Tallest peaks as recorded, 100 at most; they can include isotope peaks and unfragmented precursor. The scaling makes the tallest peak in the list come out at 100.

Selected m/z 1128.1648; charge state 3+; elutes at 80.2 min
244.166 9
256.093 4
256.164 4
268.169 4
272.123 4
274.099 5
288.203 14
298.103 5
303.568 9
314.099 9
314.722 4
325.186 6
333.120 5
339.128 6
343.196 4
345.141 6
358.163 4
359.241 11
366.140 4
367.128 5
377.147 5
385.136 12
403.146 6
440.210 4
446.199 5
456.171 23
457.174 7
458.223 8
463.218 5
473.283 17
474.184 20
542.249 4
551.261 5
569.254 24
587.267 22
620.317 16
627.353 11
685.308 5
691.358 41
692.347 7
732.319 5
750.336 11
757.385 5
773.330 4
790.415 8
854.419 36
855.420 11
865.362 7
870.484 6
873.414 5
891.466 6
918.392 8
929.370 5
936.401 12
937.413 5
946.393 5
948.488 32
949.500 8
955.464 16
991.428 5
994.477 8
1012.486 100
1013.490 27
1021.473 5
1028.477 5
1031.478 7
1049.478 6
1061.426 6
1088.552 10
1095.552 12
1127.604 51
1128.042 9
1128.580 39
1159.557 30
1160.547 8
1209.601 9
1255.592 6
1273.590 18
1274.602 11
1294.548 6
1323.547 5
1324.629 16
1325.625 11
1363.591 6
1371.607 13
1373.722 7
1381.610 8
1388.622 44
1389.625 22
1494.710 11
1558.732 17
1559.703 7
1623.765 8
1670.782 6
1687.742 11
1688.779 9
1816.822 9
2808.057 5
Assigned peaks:
288.203 → y2 +LR
359.241 → y3 +A
473.283 → y4 +N
620.317 → y5 +M[Oxidation]
691.358 → y6 +A
854.419 → y7 +Y
955.464 → y8 +T
1012.486 → y9 +G
1159.557 → y10 +F
1273.590 → y11 +N
1388.622 → y12 +D
1558.732 → y14 +GI
1816.822 → y16 +EE
403.146 → b4
474.184 → b5 +A
587.267 → b6 +L
750.336 → b7 +Y
865.362 → b8 +D
936.401 → b9 +A
1049.478 → b10 +I
1381.610 → b13 +M[Oxidation]NA
627.353 → y6-CH4SO
891.466 → y8-CH4SO
948.488 → y9-CH4SO
994.477 → y9-H2O
1095.552 → y10-CH4SO
1209.601 → y11-CH4SO
1255.592 → y11-H2O
1324.629 → y12-CH4SO
1371.607 → y12-NH3
314.099 → b3-H2O
385.136 → b4-H2O
456.171 → b5-H2O
569.254 → b6-H2O
732.319 → b7-H2O
918.392 → b9-H2O
1031.478 → b10-H2O
1363.591 → b13-H2O
256.164 → internal-AAL
343.196 → internal-SAAL
345.141 → internal-DSAA
377.147 → internal-DNF
463.218 → internal-ALYD
457.174 → b5-H2O isotope
855.420 → y7 isotope
937.413 → b9 isotope
949.500 → y9-CH4SO isotope
1013.490 → y9 isotope
1274.602 → y11 isotope
1325.625 → y12-CH4SO isotope
1389.625 → y12 isotope
Peptide candidates: {"EDSAALYDAIM[Oxidation]NAGQEEGIDNFGTYAM[Oxidation]NALR": "99%"}
Elemental formula: C142H216N38O54S2; Error: -1.2 ppm; Source protein: Dimethylglycine dehydrogenase (DMGDH, F1MDJ6); Species: Bos taurus

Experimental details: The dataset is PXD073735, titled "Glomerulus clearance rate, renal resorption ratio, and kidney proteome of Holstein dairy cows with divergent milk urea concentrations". In terms of species, the sample is from Bos taurus. Sample conditions: strain: German Holstein; material: kidney cortex and medulla; medium: total mixed ration, 15% crude protein. Protease used: trypsin. MS/MS acquired on Q Exactive HF.